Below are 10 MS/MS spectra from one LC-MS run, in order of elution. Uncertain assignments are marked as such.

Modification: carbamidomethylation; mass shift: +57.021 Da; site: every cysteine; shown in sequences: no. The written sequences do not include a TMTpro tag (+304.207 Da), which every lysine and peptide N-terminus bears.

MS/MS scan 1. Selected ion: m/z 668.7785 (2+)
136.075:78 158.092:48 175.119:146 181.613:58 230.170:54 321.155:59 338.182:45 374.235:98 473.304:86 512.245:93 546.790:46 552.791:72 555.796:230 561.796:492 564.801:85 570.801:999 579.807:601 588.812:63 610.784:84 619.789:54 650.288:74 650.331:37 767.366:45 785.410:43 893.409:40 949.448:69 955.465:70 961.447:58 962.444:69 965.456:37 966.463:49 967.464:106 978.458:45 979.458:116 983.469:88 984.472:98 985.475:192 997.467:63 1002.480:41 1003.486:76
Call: S(ph)VSS(ph)SSYR
Conf.: uncertain
Not ruled out: S(ph)VS(ph)SSSYR (outside chance)
Same sequence; the site is what is uncertain.
What each peak is (best match): Imm-Y (136.075), y1-17 (158.092), y1 (175.119), y2-17 (321.155), y2 (338.182), b2-98 (473.304), y4 (512.245), prec-98^2 (619.789), y7-98 (767.366)

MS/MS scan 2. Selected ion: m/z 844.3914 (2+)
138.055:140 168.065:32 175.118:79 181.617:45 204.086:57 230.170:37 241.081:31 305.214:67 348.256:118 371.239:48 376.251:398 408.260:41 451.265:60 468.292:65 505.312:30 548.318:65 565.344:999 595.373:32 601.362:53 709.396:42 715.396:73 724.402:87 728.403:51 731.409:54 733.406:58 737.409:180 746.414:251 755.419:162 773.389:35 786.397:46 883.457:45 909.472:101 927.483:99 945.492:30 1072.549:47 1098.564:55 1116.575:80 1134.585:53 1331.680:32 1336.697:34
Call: APQTS(ph)SS(ph)PPPVR
Conf.: uncertain
Not ruled out: APQT(ph)SSS(ph)PPPVR (outside chance); APQTSS(ph)S(ph)PPPVR (outside chance); APQTS(ph)S(ph)SPPPVR (outside chance)
Same sequence; the site is what is uncertain.
What each peak is (best match): y1 (175.118), intact tag (305.214), a1 (348.256), y3 (371.239), b1 (376.251), y4-17 (451.265), y4 (468.292), y5-17 (548.318), y5 (565.344), b3 (601.362)

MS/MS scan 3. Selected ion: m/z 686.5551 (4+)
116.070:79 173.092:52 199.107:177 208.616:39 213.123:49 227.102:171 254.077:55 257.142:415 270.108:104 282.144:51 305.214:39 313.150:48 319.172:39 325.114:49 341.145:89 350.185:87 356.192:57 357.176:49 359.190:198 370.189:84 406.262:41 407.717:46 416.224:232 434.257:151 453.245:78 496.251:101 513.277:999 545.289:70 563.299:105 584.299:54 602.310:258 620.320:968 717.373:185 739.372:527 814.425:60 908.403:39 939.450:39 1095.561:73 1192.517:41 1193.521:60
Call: EEGPPPPSPDGAS(ph)SDAEPEPPSGR
Conf.: uncertain
Not ruled out: EEGPPPPSPDGASS(ph)DAEPEPPSGR (outside chance); EEGPPPPS(ph)PDGASSDAEPEPPSGR (outside chance)
Same sequence; the site is what is uncertain.
What each peak is (best match): int EP-28 (199.107), y4^2 (208.616), int EP (227.102), y5^2 (257.142), int PDG (270.108), int PPS (282.144), intact tag (305.214), y6-17^2 (313.150), y3 (319.172), int PDGA (341.145), y7^2 (370.189), a1 (406.262), y4 (416.224), b1 (434.257), y5-17 (496.251), y5 (513.277), b2-18 (545.289), b2 (563.299), b3-18 (602.310), b3 (620.320), b4 (717.373), y7 (739.372), b5 (814.425), y9 (939.450), b8 (1095.561)

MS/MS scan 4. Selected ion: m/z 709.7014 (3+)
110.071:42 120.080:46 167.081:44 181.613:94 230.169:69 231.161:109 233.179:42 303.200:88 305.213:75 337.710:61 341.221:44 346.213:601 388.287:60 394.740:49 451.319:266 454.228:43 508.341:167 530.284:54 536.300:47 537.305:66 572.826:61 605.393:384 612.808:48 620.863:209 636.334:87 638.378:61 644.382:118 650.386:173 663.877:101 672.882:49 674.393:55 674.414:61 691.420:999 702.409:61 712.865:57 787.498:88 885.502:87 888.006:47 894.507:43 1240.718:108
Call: RFT(ph)PPSTALS(ph)PGK
Conf.: secure
Not ruled out: -
Modifications: phosphorylation on T3 and phosphorylation on S10
What each peak is: Imm-F (120.080), b1^2 (231.161), y3^2 (303.200), intact tag (305.213), y4-98^2 (337.710), b3-98^2 (346.213), b4-98^2 (394.740), y1 (451.319), int PPSTA (454.228), y2 (508.341), b7-98^2 (537.305), b8-98^2 (572.826), y3 (605.393), b8-18^2 (612.808), y10-98^2 (620.863), y4-98 (674.414), b3-98 (691.420), b10-98^2 (712.865), y5-98 (787.498), y10-98 (1240.718)

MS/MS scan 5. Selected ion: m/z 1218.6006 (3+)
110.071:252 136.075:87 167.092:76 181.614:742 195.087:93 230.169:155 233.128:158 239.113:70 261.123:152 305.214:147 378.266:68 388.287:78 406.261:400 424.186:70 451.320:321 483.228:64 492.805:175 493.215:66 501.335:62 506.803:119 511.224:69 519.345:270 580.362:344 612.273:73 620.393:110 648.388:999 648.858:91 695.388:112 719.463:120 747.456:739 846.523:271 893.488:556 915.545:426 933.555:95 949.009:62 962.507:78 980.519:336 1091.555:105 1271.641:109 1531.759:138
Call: TLEVVS(ph)PSQSVTGSAGHTPYYQSPTDEK
Conf.: outside chance
Not ruled out: TLEVVSPSQSVTGSAGHT(ph)PYYQSPTDEK (outside chance); TLEVVSPS(ph)QSVTGSAGHTPYYQSPTDEK (outside chance); TLEVVSPSQS(ph)VTGSAGHTPYYQSPTDEK (outside chance)
Same sequence; the site is what is uncertain.
What each peak is (best match): Imm-H (110.071), Imm-Y (136.075), int GH-28 (167.092), int GH (195.087), int PY-28 (233.128), int HT (239.113), int PY (261.123), intact tag (305.214), a1 (378.266), b1 (406.261), int PYY (424.186), y1 (451.320), b2-18 (501.335), b2 (519.345), y2 (580.362), a3 (620.393), b3 (648.388), y3 (695.388), a4 (719.463), b4 (747.456), b5 (846.523), y5 (893.488), b6-98 (915.545), y6-18 (962.507), y6 (980.519), y7-17 (1091.555), y8 (1271.641), y10 (1531.759)

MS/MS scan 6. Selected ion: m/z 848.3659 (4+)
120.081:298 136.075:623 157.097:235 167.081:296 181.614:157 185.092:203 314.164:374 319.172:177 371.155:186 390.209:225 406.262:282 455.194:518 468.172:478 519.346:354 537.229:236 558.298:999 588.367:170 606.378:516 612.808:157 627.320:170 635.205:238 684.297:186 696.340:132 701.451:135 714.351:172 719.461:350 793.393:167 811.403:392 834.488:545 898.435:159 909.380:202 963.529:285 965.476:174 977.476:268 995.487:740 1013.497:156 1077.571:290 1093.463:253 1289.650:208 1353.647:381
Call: TISIDENM(ox)EPS(ph)PTGDFYPSPSS(ph)PAAGSR
Conf.: favoured
Not ruled out: TISIDENM(ox)EPSPT(ph)GDFYPSPSS(ph)PAAGSR (outside chance)
Same sequence; the site is what is uncertain.
What each peak is (best match): Imm-F (120.081), Imm-Y (136.075), int PS-28 (157.097), int PS-18 (167.081), int PS (185.092), y7-98^2 (314.164), y3 (319.172), int PTGD (371.155), y4 (390.209), b1 (406.262), y9^2 (455.194), b2 (519.346), y6 (558.298), b3-18 (588.367), b3 (606.378), y7-98 (627.320), int PS(ph)PTGD (635.205), b4-18 (701.451), y8-98 (714.351), b4 (719.461), y9-98 (811.403), b5 (834.488), y10-98 (898.435), y9 (909.380), b6 (963.529), y11-98 (995.487), b7 (1077.571), y11 (1093.463), b9-64 (1289.650), b9 (1353.647)

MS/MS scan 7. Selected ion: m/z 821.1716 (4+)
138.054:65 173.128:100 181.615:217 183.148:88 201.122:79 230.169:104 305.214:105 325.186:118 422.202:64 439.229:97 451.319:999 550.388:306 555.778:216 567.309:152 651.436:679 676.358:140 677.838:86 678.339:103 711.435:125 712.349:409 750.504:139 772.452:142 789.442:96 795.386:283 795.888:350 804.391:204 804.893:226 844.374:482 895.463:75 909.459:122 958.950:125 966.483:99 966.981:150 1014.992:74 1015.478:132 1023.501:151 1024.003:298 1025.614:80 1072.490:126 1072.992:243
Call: FDGSENRPFS(ph)PSPLNNISSTVTVK
Conf.: probable
Not ruled out: -
Modifications: phosphorylation on S10
What each peak is: int IS-28 (173.128), int IS (201.122), intact tag (305.214), int PLN (325.186), int PLNN (439.229), y1 (451.319), y2 (550.388), b7^2 (555.778), b2 (567.309), y3 (651.436), b9^2 (677.838), b9^2 13C (678.339), b10-98^2 (712.349), y4 (750.504), b12-98^2 (804.391), b12-98^2 13C (804.893), b12-18^2 (844.374), b14-98^2 (909.459), b15-98^2 (966.483), b15-98^2 13C (966.981), b15^2 (1015.478), b16-98^2 (1023.501), b16-98^2 13C (1024.003), y7 (1025.614), b16^2 (1072.490), b16^2 13C (1072.992)

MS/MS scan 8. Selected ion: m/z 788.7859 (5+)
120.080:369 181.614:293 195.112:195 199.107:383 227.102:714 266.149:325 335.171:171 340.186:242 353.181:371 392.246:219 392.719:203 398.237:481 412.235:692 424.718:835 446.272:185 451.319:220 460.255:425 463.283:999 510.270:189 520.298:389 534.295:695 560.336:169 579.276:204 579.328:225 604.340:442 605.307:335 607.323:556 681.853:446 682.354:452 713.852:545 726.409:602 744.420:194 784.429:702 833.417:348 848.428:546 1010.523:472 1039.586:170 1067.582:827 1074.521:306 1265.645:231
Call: SAPPS(ph)PPFPPPPAFPELAACTPPASPEPM(ox)SALASR
Conf.: probable
Not ruled out: -
Modifications: phosphorylation on S5 and oxidation on M29
What each peak is: Imm-F (120.080), int APP (266.149), int PEL (340.186), int PPAS (353.181), b1 (392.246), y8-64^2 (392.719), y8^2 (424.718), y4 (446.272), int PPPPA (460.255), b2 (463.283), int PPPAF (510.270), b3 (560.336), int PPASPE (579.276), y6 (604.340), int PPPPAF (607.323), y14-64^2 (681.853), y14-64^2 13C (682.354), y14^2 (713.852), b5-98 (726.409), y8-64 (784.429), y8 (848.428), y10-64 (1010.523), b8-98 (1067.582), y10 (1074.521), y13-64 (1265.645)

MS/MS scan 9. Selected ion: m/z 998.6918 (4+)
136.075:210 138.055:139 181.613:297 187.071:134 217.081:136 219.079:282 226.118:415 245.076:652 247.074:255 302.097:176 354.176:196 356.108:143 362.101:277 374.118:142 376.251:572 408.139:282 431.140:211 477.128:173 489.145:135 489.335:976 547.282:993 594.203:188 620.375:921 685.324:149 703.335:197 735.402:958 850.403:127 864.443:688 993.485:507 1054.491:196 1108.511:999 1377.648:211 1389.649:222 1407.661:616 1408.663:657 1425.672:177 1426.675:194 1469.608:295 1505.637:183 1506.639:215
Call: ALMDEEDMDDVVDADEYLIPQQGFFSS(ph)PSTSR
Conf.: favoured
Not ruled out: ALMDEEDMDDVVDADEYLIPQQGFFS(ph)SPSTSR (outside chance)
Same sequence; the site is what is uncertain.
What each peak is (best match): Imm-Y (136.075), int DA (187.071), int DE-28 (217.081), int MD-28 (219.079), int PQ (226.118), int DE (245.076), int MD (247.074), int DAD (302.097), int PQQ (354.176), int DEE-18 (356.108), int DMD (362.101), int DEE (374.118), b1 (376.251), int DEY (408.139), int DADE (431.140), int DMDD (477.128), int DEED (489.145), b2 (489.335), y5 (547.282), b3 (620.375), y7-98 (703.335), b4 (735.402), y8-98 (850.403), b5 (864.443), b6 (993.485), y10-98 (1054.491), b7 (1108.511), y13-98 (1407.661), y13-98 13C (1408.663), b10 (1469.608), y13 (1505.637), y13 13C (1506.639)

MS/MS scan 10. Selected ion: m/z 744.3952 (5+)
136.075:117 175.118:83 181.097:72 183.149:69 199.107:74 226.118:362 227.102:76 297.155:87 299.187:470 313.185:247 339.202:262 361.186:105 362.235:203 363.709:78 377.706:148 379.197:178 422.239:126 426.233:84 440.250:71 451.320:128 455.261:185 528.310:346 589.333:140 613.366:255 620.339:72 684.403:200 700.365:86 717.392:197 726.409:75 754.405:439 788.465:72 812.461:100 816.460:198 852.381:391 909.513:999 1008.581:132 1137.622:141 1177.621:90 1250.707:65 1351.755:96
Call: GPS(ph)PEPPPSPLQVPTYPQLTLEVPQAPEVLR
Conf.: probable
Not ruled out: -
Modifications: phosphorylation on S3
What each peak is: Imm-Y (136.075), y1 (175.118), int PT-18 (181.097), int PT (199.107), int PQ (226.118), int PE (227.102), int PQA (297.155), int PLQ (339.202), b1 (362.235), int PPPS (379.197), int SPLQ (426.233), int PQLT (440.250), y8^2 (455.261), b3-98 (528.310), int PPPSPL (589.333), y5 (613.366), int PPSPLQ (620.339), y6 (684.403), int PTYPQL (700.365), b5-98 (754.405), y7 (812.461), b5 (852.381), y8 (909.513), y9 (1008.581), y10 (1137.622), y11 (1250.707), y12 (1351.755)

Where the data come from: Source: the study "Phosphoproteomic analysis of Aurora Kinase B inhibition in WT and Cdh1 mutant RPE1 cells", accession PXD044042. The sample comes from Homo sapiens. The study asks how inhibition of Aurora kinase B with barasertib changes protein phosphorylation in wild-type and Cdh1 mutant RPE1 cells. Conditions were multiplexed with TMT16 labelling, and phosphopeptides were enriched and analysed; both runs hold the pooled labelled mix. Sample conditions: strain: RPE1; material: cells; tmt mix: wild type and Cdh1 mutant, barasertib and untreated. Digested with trypsin. The fragmentation method was HCD, and the measurements were made on Orbitrap Eclipse.